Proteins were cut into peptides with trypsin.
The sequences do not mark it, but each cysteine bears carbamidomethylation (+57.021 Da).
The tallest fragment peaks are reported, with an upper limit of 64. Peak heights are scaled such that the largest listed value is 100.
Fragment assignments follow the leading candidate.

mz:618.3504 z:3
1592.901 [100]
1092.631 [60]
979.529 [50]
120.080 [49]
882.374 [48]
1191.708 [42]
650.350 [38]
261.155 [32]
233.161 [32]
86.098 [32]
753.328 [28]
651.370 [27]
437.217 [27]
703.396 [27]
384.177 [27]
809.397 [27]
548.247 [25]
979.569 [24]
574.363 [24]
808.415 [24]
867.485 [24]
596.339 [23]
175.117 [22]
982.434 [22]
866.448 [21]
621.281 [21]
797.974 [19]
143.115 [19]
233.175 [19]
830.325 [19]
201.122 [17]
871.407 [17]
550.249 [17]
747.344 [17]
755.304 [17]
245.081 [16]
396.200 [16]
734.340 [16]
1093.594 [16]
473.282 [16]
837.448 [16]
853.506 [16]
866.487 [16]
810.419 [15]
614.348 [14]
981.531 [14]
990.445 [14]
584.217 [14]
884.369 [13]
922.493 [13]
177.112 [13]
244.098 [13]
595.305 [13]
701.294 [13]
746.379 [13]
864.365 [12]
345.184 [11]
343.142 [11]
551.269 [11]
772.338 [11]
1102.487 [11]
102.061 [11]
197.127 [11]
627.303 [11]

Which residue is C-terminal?
Arginine, R.

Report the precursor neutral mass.
It is 1852.029 Da, since (m/z − 1.00728) × 3 gives that value.

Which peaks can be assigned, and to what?
y1+ (175.117) | y5+ (574.363) | y6+ (703.396) | y7+ (866.487) | y8+ (979.569) | y9+ (1092.631) | y10+ (1191.708) | y15+ (1592.901) | y16++ (853.506) | b2+ (261.155) | a2+ (233.161) | immonium L/I (86.098) | immonium F (120.080)

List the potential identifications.
FLSGSGLVLIYEALSKR
Probability correct: 0.99

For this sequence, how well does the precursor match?
That is an error of -8.9 ppm, since the calculated m/z is 618.3559.

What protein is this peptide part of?
Glucokinase (glk, O25731, Helicobacter pylori), residues 197 to 213.

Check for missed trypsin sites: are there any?
The sequence shows 1: after K16.

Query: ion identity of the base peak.
For m/z 1592.901, the assignment is y15+: the last 15 residues (SGSGLVLIYEALSKR), charge 1+.